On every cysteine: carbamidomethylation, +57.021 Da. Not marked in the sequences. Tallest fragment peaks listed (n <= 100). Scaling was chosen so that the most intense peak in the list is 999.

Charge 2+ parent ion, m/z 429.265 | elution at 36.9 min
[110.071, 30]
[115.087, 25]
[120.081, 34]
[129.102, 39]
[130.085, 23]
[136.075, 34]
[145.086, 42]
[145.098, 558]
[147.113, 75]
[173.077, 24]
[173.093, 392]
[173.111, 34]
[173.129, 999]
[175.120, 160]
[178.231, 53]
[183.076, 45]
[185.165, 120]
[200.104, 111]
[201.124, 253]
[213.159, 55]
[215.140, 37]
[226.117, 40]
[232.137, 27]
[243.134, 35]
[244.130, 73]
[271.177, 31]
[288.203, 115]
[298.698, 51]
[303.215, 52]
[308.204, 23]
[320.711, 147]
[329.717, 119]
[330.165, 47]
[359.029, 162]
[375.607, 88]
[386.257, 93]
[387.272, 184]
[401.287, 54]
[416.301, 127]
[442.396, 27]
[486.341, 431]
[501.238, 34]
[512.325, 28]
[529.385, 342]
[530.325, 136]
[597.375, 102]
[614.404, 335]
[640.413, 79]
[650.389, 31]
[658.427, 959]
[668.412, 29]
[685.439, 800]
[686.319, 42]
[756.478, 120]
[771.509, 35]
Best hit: TAAQVVLR
Match confidence: firm
PTMs: none; Chemical formula: C37H68N12O11; Calculated monoisotopic mass: 856.5131 Da; Explained intensity: 45%; Bond coverage: 7 of 7; Precursor neutral mass: 856.515 Da
Interpreted peaks: 145.098 (a2); 173.093 (b2); 175.120 (y1); 185.165 (internal VL-CO); 200.104 (internal AQ); 213.159 (internal VL); 226.117 (b3-H2O); 244.130 (b3); 271.177 (y2-NH3); 288.203 (y2); 387.272 (y3); 486.341 (y4); 597.375 (y5-NH3); 614.404 (y5); 668.412 (y6-NH3); 685.439 (y6); 756.478 (y7)

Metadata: Protein cleavage by trypsin. The fragmentation method was HCD, and the measurements were made on Orbitrap Fusion Lumos.